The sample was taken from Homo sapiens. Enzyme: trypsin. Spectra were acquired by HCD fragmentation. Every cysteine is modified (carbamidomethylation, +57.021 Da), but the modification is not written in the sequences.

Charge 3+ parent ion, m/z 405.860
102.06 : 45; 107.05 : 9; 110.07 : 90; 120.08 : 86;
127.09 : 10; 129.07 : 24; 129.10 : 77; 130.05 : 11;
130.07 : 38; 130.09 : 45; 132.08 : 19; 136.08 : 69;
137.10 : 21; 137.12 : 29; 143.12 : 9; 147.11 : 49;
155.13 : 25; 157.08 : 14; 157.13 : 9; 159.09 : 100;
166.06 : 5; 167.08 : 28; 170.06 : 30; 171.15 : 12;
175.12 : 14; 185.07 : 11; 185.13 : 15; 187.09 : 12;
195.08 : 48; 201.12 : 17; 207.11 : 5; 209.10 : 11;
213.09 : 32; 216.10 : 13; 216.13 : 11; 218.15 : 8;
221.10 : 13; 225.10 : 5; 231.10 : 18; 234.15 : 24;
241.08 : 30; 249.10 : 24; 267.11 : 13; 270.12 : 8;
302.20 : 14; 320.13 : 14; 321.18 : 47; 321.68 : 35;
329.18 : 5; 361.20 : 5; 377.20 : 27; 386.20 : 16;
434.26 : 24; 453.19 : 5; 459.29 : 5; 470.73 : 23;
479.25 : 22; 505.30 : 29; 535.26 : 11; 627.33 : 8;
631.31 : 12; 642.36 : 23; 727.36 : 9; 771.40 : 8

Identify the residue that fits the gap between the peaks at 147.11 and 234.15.
That is a gap of 87.04, so it matches serine (S) (residue mass 87.03).

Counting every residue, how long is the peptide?
Length: 10 residues.

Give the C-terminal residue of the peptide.
Lysine [K].

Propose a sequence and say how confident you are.
EEWEHAISSK (almost certain)

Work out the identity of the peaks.
159.09 (imm W), 110.07 (imm H), 129.10 (y1-H2O), 147.11 (y1), 321.18 (y3), 102.06 (a1), 130.09 (y1-NH3), 321.68 (y6++), 241.08 (b2-H2O), 505.30 (y5), 377.20 (y7-H2O++), 249.10 (internal-EH-H2O), 234.15 (y2), 434.26 (y4), 470.73 (y8-NH3++), 642.36 (y6), 479.25 (y8++), 231.10 (a2), 201.12 (internal-IS), 386.20 (y7++), 185.13 (internal-AI), 267.11 (internal-EH), 209.10 (internal-HA), 216.13 (y2-H2O), 157.13 (internal-AI-CO), 771.40 (y7), 453.19 (internal-WEH)

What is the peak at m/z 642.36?
The ion y6 accounts for m/z 642.36: the last 6 residues (HAISSK), charge 1+.

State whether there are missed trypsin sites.
Missed sites: 0.